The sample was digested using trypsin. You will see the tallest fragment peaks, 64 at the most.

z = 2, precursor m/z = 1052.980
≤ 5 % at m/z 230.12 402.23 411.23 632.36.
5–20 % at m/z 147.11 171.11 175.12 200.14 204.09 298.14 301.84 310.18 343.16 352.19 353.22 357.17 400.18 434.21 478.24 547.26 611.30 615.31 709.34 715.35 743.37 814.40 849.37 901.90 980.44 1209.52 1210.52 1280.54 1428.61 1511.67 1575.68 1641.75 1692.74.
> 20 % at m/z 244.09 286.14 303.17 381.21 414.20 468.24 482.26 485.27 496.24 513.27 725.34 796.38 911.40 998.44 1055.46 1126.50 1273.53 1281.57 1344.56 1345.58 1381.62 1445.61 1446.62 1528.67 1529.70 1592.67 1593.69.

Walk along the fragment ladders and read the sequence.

The precursor at m/z 1052.980 with charge 2+ has a neutral mass of 2103.945 Da.

y series, reading in from the C-terminus, initial value water plus a proton (19.018):
y1 147.11: +128.09 = K
y2 310.18: +163.07 = Y
y3 381.21: +71.03 = A
y4 482.26: +101.05 = T
y5 611.30: +129.04 = E
y6 725.34: +114.04 = N
y7 796.38: +71.04 = A
y8 911.40: +115.02 = D
y9 998.44: +87.04 = S
y10 1055.46: +57.02 = G
y11 1126.50: +71.04 = A
y12 1273.53: +147.03 = M(+15.99)
y14 1445.61: +172.08 = perhaps A + T (order unknown)
Remaining mass between the last y ion and MH+: 659.34 = a gap of unknown composition

b ladder from the N-terminus, baseline proton = 1.007:
b2 171.11: +170.10 = perhaps A + V, or G + L/I (order unknown)
b3 286.14: +115.03 = D
b4 414.20: +128.06 = Q
b5 513.27: +99.07 = V

Between the cleavages of b 513.27 and y 1445.61, by the precursor mass: 147.08 = F

Together the steps give [gap 170.10]DQVF[gap 172.08]M(ox)AGSDANETAYK, with each open stretch written as its mass.

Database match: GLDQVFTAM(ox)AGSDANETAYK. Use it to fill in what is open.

GL weighs 170.106, for the gap of 170.10.
TA weighs 172.085, for the gap of 172.08.
The whole peptide comes to 2103.942 Da, against 2103.945 measured.

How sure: confident
Peaks accounted for: 147.11 y1; 171.11 b2; 244.09 internal DQ; 286.14 b3; 310.18 y2; 343.16 internal DQV; 357.17 internal LDQ; 381.21 y3; 414.20 b4; 482.26 y4; 485.27 a5; 496.24 b5-17; 513.27 b5; 611.30 y5; 725.34 y6; 743.37 b7-18; 796.38 y7; 814.40 b8-18; 901.90 y17-17(2+); 911.40 y8; 980.44 y9-18; 998.44 y9; 1055.46 y10; 1126.50 y11; 1273.53 y12; 1381.62 y14-64; 1445.61 y14